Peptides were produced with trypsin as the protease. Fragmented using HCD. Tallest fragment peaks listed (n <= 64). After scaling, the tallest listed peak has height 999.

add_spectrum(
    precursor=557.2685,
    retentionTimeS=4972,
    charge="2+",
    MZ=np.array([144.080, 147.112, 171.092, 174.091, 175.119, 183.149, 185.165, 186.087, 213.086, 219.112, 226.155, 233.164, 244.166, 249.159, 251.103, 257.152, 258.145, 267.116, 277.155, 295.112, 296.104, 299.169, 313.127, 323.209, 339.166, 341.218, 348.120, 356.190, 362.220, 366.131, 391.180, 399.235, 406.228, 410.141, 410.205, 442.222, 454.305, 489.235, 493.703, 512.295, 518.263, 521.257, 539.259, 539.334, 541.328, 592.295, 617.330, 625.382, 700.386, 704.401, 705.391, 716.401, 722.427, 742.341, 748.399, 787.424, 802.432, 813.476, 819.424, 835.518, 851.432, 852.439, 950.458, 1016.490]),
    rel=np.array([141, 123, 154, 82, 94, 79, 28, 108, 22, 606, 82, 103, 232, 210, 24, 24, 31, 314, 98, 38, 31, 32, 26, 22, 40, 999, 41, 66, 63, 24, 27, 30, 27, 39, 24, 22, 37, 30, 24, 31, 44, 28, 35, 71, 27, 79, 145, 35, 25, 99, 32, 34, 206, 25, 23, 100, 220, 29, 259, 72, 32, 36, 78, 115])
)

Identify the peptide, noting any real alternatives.
YMDYSLPPK - high

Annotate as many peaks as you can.
- 147.112: y1
- 226.155: y2-18
- 244.166: y2
- 267.116: a2
- 295.112: b2
- 323.209: y3-18
- 341.218: y3
- 348.120: int DYS-18
- 366.131: int DYS
- 410.141: b3
- 454.305: y4
- 541.328: y5
- 704.401: y6
- 819.424: y7
- 950.458: y8

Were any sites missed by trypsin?
No.

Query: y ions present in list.
y1, y2, y3, y4, y5, y6, y7 and y8.

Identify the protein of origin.
Tail-specific protease (AZI86_17270, A0A150WEW0, Bdellovibrio bacteriovorus), residues 540 to 548 (not unique: other genes encoding it, 3).